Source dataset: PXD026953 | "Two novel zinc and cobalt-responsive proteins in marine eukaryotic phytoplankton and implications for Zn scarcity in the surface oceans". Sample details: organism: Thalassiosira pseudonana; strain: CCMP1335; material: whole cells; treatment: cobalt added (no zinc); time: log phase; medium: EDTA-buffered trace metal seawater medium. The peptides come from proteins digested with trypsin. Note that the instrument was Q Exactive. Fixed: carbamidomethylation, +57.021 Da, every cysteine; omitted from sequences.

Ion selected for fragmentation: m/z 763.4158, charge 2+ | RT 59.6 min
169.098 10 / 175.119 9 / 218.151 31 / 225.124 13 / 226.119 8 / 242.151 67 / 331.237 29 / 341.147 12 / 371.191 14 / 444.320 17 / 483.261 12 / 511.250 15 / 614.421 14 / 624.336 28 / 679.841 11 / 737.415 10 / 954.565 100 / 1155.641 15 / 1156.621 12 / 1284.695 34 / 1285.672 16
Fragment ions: y2 = 218.151 | y3 = 331.237 | y4 = 444.320 | y6 = 614.421 | y9 = 954.565 | y11 = 1155.641 | y12 = 1284.695 | b2 = 242.151 | b3 = 371.191 | b2-NH3 = 225.124 | internal-PQ = 226.119 | internal-PQD = 341.147 | internal-PQDGI = 511.250 | internal-PQDGII = 624.336
Leading candidate: LQESNPQDGIIIAK [high, 99%]
Modifications: none
Explained intensity: 83%
Protein: Thioredoxin domain-containing protein (THAPSDRAFT_18503, B8C7E0)
Neutral mass: 1524.817 Da